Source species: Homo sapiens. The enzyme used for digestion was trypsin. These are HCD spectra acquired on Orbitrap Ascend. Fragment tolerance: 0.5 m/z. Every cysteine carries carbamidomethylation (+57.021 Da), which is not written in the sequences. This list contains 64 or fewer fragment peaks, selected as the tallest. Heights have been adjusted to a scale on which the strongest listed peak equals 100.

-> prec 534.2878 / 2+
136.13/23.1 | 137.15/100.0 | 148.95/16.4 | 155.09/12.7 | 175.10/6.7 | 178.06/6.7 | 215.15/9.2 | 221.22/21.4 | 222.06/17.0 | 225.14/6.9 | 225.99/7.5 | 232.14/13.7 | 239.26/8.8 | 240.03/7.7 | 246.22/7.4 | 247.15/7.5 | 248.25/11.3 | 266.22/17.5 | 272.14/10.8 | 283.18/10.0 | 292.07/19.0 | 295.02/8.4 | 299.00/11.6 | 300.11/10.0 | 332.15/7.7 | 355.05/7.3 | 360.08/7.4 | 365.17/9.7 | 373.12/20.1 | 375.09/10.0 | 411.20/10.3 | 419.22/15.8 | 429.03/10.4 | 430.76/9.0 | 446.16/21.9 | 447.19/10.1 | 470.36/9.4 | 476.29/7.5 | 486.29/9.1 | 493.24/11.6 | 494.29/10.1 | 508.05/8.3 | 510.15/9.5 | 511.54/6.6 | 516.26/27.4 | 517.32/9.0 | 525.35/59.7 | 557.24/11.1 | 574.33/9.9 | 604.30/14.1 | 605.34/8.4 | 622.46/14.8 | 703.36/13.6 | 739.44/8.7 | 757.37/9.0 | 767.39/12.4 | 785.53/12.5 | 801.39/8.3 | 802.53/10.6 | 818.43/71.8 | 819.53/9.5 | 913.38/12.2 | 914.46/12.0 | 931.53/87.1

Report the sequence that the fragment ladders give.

The 2+ precursor at m/z 534.2878 corresponds to a neutral mass of 1066.561 Da.

y series, read from the C-terminus, starting from water plus a proton (19.018):
y 155.09: +136.07 = unidentified residues
y 283.18: +128.09 = K/Q
y 446.16: +162.98 = Y
y 574.33: +128.17 = K/Q
y 703.36: +129.03 = E
y 818.43: +115.07 = D
y 931.53: +113.10 = L/I
From the last y ion to the intact peptide (MH+): 136.04 = unidentified residues

Reading from the N-terminal end, the b series starts at a proton (1.007):
b 365.17: +364.16 = unidentified residues
b 622.46: +257.29 = tentatively A + W, or C(+57.02) + P, or E + K/Q, or R + T, order unknown
b 785.53: +163.07 = Y
b 913.38: +127.85 = K/Q
Between the last b ion and the whole peptide (MH+ - H2O): 136.18 = unidentified residues

The steps fix [136.04 Da]LDE(K/Q)Y(K/Q)[136.07 Da], where a mass stands for residues that they leave open. Mass does not tell L from I, so L stands for either.

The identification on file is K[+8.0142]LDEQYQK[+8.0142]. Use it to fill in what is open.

- K[+8.0142]: calculated 136.109, observed 136.04
- K[+8.0142]: calculated 136.109, observed 136.07
Peptide mass: 1066.563 Da (calculated).

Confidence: high, 99%
Ion assignments: imm Y at 136.13, y1-H2O at 137.15, y1 at 155.09, b2-H2O at 232.14, y2-NH3 at 266.22, y2 at 283.18, b3 at 365.17, y3 at 446.16, b4-H2O at 476.29, prec-H2O++ at 525.35, y4 at 574.33, b5-H2O at 604.30, b5 at 622.46, y5 at 703.36, b6-H2O at 767.39, b6 at 785.53, y6-NH3 at 801.39, y6 at 818.43, y6 13C at 819.53, b7 at 913.38, y7 at 931.53